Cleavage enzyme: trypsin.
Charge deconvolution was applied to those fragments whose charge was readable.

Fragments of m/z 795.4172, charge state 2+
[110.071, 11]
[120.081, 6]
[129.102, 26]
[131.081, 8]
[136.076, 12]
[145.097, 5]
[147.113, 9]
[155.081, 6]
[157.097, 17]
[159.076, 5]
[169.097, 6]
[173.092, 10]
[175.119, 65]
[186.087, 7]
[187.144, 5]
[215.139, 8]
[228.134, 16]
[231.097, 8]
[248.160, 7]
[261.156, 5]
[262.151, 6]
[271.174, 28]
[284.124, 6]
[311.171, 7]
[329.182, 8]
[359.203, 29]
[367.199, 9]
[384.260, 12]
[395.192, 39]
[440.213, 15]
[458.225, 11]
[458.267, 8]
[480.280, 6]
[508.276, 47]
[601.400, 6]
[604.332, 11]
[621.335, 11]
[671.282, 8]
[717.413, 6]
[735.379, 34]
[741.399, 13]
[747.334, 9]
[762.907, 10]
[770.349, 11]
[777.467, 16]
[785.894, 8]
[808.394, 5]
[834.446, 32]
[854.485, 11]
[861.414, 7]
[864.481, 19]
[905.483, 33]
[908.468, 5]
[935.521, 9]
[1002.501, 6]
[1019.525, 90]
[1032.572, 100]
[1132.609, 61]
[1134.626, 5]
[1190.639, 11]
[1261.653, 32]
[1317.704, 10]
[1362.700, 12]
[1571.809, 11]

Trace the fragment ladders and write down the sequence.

A precursor at m/z 795.4172 with charge 2+ means a neutral mass of 1588.820 Da.

The y-ion series, read from the C-terminus, with a start of 19.018 (water plus a proton):
y1 175.119: +156.101 = R
y3 359.203: +184.084 = a gap that may be P + S (this step gives no order)
y4 458.267: +99.064 = V
y5 621.335: +163.068 = Y
y6 735.379: +114.044 = N
y7 834.446: +99.067 = V
y8 905.483: +71.037 = A
y9 1019.525: +114.042 = N
y10 1132.609: +113.084 = L/I
y11 1261.653: +129.044 = E
y12 1362.700: +101.047 = T
End of the y ladder to MH+: 227.13 = a gap that may be A + R, or L/I + N, or Q + V (this step gives no order)

b series | from N-terminus | start H+ (1.007):
b ion 157.097: +156.090 = a gap that may be R, or G + V (this step gives no order)
b ion 228.134: +71.037 = A
b ion 329.182: +101.048 = T
b ion 458.225: +129.043 = E

Partial sequence: [gap 156.090]ATELNAVNYV[gap 184.084]R. Read L as L or I.

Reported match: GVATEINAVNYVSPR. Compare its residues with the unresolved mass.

GV accounts for the 156.090 gap (calc. 156.090).
SP accounts for the 184.084 gap (calc. 184.085).
The whole peptide comes to 1588.821 Da, against 1588.820 measured.

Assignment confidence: 0.99
Peak annotations: 129.102 a2 | 136.076 imm Y | 145.097 internal AT-28 | 155.081 internal AT-18 | 157.097 b2 | 173.092 internal AT | 175.119 y1 | 186.087 internal NA | 228.134 b3 | 231.097 internal TE | 311.171 b4-18 | 329.182 b4 | 359.203 y3 | 440.213 b5-18 | 458.225 b5 | 458.267 y4 | 621.335 y5 | 735.379 y6 | 834.446 y7 | 905.483 y8 | 1002.501 y9-17 | 1019.525 y9 | 1132.609 y10 | 1261.653 y11 | 1362.700 y12